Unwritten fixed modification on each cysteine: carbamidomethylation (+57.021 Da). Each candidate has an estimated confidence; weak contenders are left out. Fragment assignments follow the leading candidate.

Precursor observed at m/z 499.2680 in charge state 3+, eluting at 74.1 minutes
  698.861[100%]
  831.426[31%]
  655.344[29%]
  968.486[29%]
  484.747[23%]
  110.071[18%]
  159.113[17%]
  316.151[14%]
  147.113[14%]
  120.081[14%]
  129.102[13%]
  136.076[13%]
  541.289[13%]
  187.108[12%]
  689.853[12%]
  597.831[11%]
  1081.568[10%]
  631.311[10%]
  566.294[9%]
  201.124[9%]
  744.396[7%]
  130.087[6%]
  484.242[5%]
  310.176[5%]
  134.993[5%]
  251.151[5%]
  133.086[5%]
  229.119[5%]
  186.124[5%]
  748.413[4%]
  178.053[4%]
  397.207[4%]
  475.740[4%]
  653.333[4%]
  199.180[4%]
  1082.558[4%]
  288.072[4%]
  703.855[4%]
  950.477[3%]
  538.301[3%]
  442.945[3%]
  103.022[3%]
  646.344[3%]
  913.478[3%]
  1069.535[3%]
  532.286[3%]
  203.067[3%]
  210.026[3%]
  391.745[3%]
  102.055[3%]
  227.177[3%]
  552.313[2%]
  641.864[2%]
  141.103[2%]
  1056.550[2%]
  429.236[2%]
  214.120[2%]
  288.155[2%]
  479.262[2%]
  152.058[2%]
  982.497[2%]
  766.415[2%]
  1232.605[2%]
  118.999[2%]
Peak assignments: 147.113 y1 +K, 310.176 y2 +Y, 397.207 y3 +S, 484.242 y4 +S, 631.311 y5 +F, 744.396 y6 +I, 831.426 y7 +S, 968.486 y8 +H, 484.747 y8(2+), 1081.568 y9 +L, 541.289 y9(2+), 597.831 y10(2+) +I, 655.344 y11(2+) +D, 698.861 y12(2+) +S, 187.108 b2 +VS, 129.102 y1-H2O, 130.087 y1-NH3, 950.477 y8-H2O, 475.740 y8-H2O(2+), 532.286 y9-H2O(2+), 646.344 y11-H2O(2+), 689.853 y12-H2O(2+), 159.113 a2, 199.180 internal-IL-CO, 201.124 internal-SI, 203.067 internal-SD, 227.177 internal-IL, 229.119 internal-DI, 251.151 internal-LH, 316.151 internal-SDI, 429.236 internal-SDIL, 479.262 internal-DILH, 110.071 H immonium, 120.081 F immonium, 136.076 Y immonium
Call: VSDILHSIFSSYK
Assignment confidence: 0.99
Molecular formula: C69H106N16O21
Theoretical neutral mass: 1494.7718 Da
Mass error: +6.9 ppm
Explained intensity: 83%
Protein match: Importin-5 (IPO5, O00410)
Taxon: Homo sapiens
Stretches of unproven order: none

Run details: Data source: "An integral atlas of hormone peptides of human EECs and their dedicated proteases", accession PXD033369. Organism: Homo sapiens. Lysates: urea lysis, methanol/chloroform peptide extraction; supernatants acidified. Reduction/alkylation, Oasis HLB SPE. Nano-LC C18 (Poroshell 50 cm), 95 min gradient, Orbitrap Exploris 480 DDA, stepped HCD. The protease used was trypsin. The experiment used Orbitrap Exploris 480 as its mass spectrometer.